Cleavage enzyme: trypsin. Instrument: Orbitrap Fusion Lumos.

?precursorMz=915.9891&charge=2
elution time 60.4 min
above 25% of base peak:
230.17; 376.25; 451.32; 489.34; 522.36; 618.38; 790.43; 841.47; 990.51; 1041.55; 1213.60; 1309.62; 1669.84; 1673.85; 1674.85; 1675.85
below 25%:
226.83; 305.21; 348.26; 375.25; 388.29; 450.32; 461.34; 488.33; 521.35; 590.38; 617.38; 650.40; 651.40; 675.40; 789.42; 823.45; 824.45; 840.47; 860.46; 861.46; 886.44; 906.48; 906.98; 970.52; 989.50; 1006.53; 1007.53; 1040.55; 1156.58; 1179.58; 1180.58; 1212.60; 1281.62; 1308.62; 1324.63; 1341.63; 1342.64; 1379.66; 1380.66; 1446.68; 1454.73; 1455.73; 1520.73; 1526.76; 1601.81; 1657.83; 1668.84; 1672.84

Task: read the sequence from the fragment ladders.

Precursor record: m/z 915.9891 | charge 2+ | neutral mass 1829.964 Da.

Starting from water plus a proton (19.018), the y series reads from the C-terminus:
y1 451.32: +432.30 = K(+304.21)
y2 522.36: +71.04 = A
y3 651.40: +129.04 = E
y4 841.47: +190.07 = W(+3.99)
y5 970.52: +129.05 = E
y6 1041.55: +71.03 = A
y7 1156.58: +115.03 = D
y8 1213.60: +57.02 = G
y9 1342.64: +129.04 = E
y10 1455.73: +113.09 = L/I
From the final y ion to the whole peptide (MH+): 375.24 = A with the terminal +304.21

With a proton (1.007) as the starting point, the b ladder from the N-terminus reads:
b1 376.25: +375.24 = A with the terminal +304.21
b2 489.34: +113.09 = L/I
b3 618.38: +129.04 = E
b4 675.40: +57.02 = G
b5 790.43: +115.03 = D
b6 861.46: +71.03 = A
b7 990.51: +129.05 = E
b8 1180.58: +190.07 = W(+3.99)
b9 1309.62: +129.04 = E
b10 1380.66: +71.04 = A
The last b ion falls 432.30 short of MH+ minus water, which corresponds to K(+304.21)

The peptide comes out as [TMTpro]-ALEGDAEW[Trp->Kynurenin]EAK[TMTpro], calculated mass 1829.966 Da. These steps cannot tell L from I.

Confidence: 90%
Ion assignments: 451.32: y1, 522.36: y2, 651.40: y3, 841.47: y4, 970.52: y5, 1041.55: y6, 1156.58: y7, 1213.60: y8, 1342.64: y9, 1455.73: y10, 376.25: b1, 489.34: b2, 618.38: b3, 675.40: b4, 790.43: b5, 861.46: b6, 990.51: b7, 1180.58: b8, 1309.62: b9, 1380.66: b10, 824.45: y4-NH3, 1324.63: y9-H2O, 348.26: a1, 461.34: a2, 590.38: a3, 1281.62: a9, 906.98: precursor-H2O^2, 305.21: cleaved tag